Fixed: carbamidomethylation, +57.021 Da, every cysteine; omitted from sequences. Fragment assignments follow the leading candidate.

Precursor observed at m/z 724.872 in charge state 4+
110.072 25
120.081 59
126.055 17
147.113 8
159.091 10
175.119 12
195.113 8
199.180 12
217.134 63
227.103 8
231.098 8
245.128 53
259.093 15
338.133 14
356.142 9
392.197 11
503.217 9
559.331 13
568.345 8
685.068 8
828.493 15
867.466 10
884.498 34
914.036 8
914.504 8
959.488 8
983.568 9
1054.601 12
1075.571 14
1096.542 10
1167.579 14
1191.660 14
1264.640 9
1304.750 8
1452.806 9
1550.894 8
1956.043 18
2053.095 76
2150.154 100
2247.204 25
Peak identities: 175.119 [y(1) +R], 559.331 [y(4) +ERV], 884.498 [y(7) +PVE], 983.568 [y(8) +V], 1054.601 [y(9) +A], 1191.660 [y(10) +H], 1304.750 [y(11) +I], 1550.894 [y(13) +VF], 1956.043 [y(16) +EEF], 2053.095 [y(17) +P], 2150.154 [y(18) +P], 1075.571 [y(18)^2], 2247.204 [y(19) +P], 259.093 [b(2) +EE], 356.142 [b(3) +P], 503.217 [b(4) +F], 867.466 [y(7)-NH3], 338.133 [b(3)-H2O], 231.098 [a(2)], 195.113 [PP internal], 217.134 [PF-CO internal], 227.103 [EP internal], 245.128 [PF internal], 392.197 [PFF internal], 110.072 [H immonium], 120.081 [F immonium]
Assignment: EEPFFPPPEEFVFIHAVPVEERVR
Est. probability: 99%
Formula: C138H198N32O37; Share of listed intensity explained: 82%; Backbone bonds with an ion: 15 of 23; Species: Rattus norvegicus; Measured neutral mass: 2895.459 Da

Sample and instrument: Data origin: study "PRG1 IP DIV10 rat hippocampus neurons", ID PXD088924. Biological source: Rattus norvegicus. Sample conditions: material: primary hippocampal neurons, immunoprecipitate; time: 10 days in vitro. enzyme=trypsin. Data acquired on Q Exactive HF-X. Where isotope peaks gave a fragment's charge, it was converted to its singly charged m/z.